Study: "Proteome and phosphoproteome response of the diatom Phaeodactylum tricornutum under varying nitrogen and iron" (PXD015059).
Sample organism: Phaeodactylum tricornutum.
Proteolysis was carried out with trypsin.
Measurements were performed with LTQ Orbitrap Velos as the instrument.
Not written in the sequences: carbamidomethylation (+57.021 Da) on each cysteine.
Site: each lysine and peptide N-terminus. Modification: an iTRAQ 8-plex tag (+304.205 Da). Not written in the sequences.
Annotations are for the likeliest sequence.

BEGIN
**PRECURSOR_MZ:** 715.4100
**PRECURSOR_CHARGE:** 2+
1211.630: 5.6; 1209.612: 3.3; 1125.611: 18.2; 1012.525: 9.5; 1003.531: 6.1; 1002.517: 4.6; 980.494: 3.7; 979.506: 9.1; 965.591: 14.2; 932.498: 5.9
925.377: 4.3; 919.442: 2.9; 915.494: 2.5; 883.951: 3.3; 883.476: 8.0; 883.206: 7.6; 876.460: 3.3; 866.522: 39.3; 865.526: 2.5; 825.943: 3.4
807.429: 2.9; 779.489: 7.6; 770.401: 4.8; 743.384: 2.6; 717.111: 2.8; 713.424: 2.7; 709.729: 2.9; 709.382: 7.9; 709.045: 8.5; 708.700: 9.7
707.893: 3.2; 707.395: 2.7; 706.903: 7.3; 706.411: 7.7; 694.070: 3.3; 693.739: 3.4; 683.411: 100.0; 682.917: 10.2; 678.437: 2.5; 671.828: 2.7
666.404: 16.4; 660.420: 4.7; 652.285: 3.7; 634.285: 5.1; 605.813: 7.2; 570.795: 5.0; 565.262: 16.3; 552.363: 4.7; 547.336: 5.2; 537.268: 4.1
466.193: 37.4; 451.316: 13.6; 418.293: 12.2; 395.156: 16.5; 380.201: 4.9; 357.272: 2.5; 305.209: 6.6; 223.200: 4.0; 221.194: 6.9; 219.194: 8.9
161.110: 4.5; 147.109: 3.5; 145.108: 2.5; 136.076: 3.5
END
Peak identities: y1 +K (451.316); y4 +GM[Oxidation]D (770.401); y5 +L (883.476); y6 +E (1012.525); b1 +I (418.293); b2 +E (547.336); b3 +L (660.420); b6 +GM[Oxidation]D (979.506); prec-CH4SO++ (683.411); prec-H2O++ (706.411); prec-NH3++ (706.903); cleaved tag (305.209)
Peptide matches:
1. IELGM[Oxidation]DK, highly likely, 90%
Modified residues: oxidation on M5; Precursor error: -3.7 ppm; Share of listed intensity explained: 34%; Bond coverage: 4 of 6; Protein match: Uncharacterized protein (PHATRDRAFT_48315, B7G6Q2); Position in protein: 679-685; Order taken from the database: G4-D6